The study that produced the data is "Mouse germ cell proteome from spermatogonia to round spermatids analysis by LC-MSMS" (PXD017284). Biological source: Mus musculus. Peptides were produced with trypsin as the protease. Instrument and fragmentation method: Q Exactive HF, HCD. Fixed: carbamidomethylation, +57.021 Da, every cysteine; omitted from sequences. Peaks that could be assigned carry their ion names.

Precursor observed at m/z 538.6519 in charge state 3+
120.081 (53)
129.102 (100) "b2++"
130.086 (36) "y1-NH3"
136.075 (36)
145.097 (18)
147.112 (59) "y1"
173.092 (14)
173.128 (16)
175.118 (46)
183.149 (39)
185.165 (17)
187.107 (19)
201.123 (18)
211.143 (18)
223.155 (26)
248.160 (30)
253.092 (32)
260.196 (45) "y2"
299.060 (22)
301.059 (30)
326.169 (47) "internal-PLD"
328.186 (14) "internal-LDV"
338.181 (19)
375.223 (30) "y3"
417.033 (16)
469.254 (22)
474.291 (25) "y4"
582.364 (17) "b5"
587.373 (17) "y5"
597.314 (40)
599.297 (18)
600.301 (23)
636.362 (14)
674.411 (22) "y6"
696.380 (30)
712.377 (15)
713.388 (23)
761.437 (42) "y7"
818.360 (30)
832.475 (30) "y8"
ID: KKPLDVTASSLVDLK
Posterior probability: 99%
Next best: none
PTMs: none
Elemental formula: C72H128N18O23
Theoretical neutral mass: 1612.9400 Da
Precursor mass error: -3.8 ppm
Explained intensity: 41%
Backbone bonds with an ion: 10 of 14
Protein: Coiled-coil domain-containing protein 174 (Ccdc174, Q3U155)
Location: 5-19
Taxon: Mus musculus
Measured neutral mass: 1612.934 Da